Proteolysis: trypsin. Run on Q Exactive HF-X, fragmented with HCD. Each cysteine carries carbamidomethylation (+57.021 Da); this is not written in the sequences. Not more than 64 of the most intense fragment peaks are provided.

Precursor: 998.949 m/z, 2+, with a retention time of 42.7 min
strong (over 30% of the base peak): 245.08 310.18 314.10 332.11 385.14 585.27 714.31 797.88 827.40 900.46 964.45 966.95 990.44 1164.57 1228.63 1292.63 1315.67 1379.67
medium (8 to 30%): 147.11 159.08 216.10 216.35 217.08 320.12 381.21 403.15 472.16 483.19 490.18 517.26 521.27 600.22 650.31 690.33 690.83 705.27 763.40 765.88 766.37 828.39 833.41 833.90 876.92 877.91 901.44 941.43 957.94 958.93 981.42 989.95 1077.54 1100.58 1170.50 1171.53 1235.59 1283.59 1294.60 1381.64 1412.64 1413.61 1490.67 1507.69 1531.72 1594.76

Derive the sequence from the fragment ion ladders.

Precursor m/z 998.949, charge 2+, neutral mass 1995.883 Da.

The y ladder begins at 19.018 (water plus a proton) and is read from the C-terminus:
y1 147.11: +128.09 = K
y2 310.18: +163.07 = Y
y3 381.21: +71.03 = A
y5 585.27: +204.06 = a gap that may be G + M(+15.99) (this step gives no order)
y6 714.31: +129.04 = E
y7 827.40: +113.09 = L/I
y8 964.45: +137.05 = H
y9 1077.54: +113.09 = L/I
y10 1164.57: +87.03 = S
y(n) 1292.63: +128.06 = a gap that may be Q, or A + G (this step gives no order)
y(n) 1379.67: +87.04 = S
y(n) 1594.76: +215.09 = a gap that may be N + T, or Q + S (this step gives no order)
Interval from the last y ion to the full peptide (MH+): 402.13 = a stretch of undetermined residues

b series, N-terminal end first, starting from the mass of a proton (1.007):
b2 245.08: +244.07 = a gap that may be D + E, or M(+15.99) + P (this step gives no order)
b3 332.11: +87.03 = S
b4 403.15: +71.04 = A
b5 490.18: +87.03 = S
b7 705.27: +215.09 = a gap that may be N + T, or Q + S (this step gives no order)
b(n) 1170.50: +465.23 = a stretch of undetermined residues
b(n) 1283.59: +113.09 = L/I
b(n) 1412.64: +129.05 = E

b 490.18 plus y 1379.67 differs from the neutral mass plus two protons by 128.05 = Q

Reading, N- to C-terminus: (244.07 Da)SASQS(128.06 Da)SLHLE(204.06 Da)AYK (unresolved stretches are given as masses). L = Leu or Ile.

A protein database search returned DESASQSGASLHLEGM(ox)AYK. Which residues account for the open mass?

- DE: calculated 244.070, observed 244.07
- GA: calculated 128.059, observed 128.06
- GM(ox): calculated 204.057, observed 204.06
The peptide's calculated mass is 1995.884 Da.

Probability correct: 0.99
Annotation: {"147.11": "y1", "159.08": "int. SA", "216.10": "int. SQ", "217.08": "a2", "245.08": "b2", "310.18": "y2", "314.10": "b3-18", "332.11": "b3", "381.21": "y3", "385.14": "b4-18", "403.15": "b4", "472.16": "b5-18", "490.18": "b5", "521.27": "y5-64", "585.27": "y5", "600.22": "b6-18", "650.31": "y6-64", "690.33": "y13(2+)", "690.83": "y13(2+) 13C", "705.27": "b7", "714.31": "y6", "763.40": "y7-64", "765.88": "y15-64(2+)", "797.88": "y15(2+)", "827.40": "y7", "833.41": "y16(2+)", "876.92": "y17(2+)", "900.46": "y8-64", "941.43": "y18(2+)", "964.45": "y8", "966.95": "prec-64(2+)", "989.95": "prec-18(2+)", "990.44": "prec-17(2+)", "1077.54": "y9", "1100.58": "y10-64", "1164.57": "y10", "1170.50": "b12", "1228.63": "y12-64", "1283.59": "b13", "1292.63": "y12", "1315.67": "y13-64", "1379.67": "y13", "1412.64": "b14", "1490.67": "y14-17", "1594.76": "y15"}